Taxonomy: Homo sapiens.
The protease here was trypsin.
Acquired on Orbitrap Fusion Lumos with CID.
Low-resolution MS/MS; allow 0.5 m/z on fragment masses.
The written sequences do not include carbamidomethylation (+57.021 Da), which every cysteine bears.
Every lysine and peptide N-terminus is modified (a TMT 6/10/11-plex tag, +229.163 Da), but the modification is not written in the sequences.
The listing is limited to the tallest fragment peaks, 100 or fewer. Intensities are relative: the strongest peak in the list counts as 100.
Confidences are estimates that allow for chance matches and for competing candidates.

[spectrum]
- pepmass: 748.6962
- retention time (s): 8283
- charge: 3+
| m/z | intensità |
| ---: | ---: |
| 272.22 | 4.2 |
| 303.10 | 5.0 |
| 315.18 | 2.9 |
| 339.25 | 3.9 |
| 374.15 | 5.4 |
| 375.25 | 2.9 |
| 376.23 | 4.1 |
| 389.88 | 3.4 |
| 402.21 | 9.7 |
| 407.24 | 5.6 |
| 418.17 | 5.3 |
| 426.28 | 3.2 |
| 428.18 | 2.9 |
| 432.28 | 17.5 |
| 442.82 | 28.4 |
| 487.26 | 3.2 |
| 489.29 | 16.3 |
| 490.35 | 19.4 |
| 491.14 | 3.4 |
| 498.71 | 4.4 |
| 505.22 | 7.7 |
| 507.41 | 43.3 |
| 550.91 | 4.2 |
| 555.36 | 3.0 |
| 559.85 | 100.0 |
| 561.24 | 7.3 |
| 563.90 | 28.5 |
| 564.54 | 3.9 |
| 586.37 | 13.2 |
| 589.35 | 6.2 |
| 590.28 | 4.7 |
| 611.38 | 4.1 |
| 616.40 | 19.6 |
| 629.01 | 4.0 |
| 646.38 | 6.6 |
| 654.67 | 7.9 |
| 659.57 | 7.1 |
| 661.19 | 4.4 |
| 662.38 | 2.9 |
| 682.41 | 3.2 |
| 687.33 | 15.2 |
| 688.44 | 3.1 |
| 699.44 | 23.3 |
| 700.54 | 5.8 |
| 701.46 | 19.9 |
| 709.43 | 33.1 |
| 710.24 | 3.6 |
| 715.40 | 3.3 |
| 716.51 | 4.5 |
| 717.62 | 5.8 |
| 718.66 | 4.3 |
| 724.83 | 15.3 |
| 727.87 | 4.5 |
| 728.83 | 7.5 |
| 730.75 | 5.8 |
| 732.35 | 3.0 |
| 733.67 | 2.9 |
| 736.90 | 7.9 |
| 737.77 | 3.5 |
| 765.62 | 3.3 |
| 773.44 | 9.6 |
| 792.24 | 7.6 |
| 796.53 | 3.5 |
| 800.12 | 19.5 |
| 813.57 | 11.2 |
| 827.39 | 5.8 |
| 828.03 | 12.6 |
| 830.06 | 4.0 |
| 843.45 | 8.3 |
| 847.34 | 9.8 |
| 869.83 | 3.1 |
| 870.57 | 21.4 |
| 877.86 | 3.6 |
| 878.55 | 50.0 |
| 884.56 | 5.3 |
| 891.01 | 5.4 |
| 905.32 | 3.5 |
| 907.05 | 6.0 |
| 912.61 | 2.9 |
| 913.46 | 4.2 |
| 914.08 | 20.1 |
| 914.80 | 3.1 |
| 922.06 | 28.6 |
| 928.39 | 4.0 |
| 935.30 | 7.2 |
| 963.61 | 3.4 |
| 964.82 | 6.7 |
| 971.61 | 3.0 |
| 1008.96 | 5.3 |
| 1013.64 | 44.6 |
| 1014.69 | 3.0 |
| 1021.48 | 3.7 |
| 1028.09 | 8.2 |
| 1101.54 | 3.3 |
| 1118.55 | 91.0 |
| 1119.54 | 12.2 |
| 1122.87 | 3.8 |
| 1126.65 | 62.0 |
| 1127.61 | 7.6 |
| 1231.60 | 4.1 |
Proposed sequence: AEGVINAEIPNCWECPR 99%
Mods: only the fixed ones
Cleavages seen: 11 of 16
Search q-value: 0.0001
Source protein: F-box/LRR-repeat protein 19 (FBXL19, Q6PCT2)
Protein positions: 131-147
Observed mass: 2243.067 Da
Residues whose order the peaks leave open: A1-G3, N11-W13, P16-R17
Annotated peaks:
272.22 y2
432.28 y3
561.24 y4
1021.48 y7
1118.55 y8
559.85 y8 2+
1231.60 y9
616.40 y9 2+
716.51 y11 2+
773.44 y12 2+
830.06 y13 2+
487.26 b3
586.37 b4
699.44 b5
813.57 b6
884.56 b7
442.82 b7 2+
1013.64 b8
507.41 b8 2+
1126.65 b9
563.90 b9 2+
870.57 y14-H2O 2+
796.53 b6-NH3
700.54 b5 isotope
1014.69 b8 isotope
1119.54 y8 isotope
1127.61 b9 isotope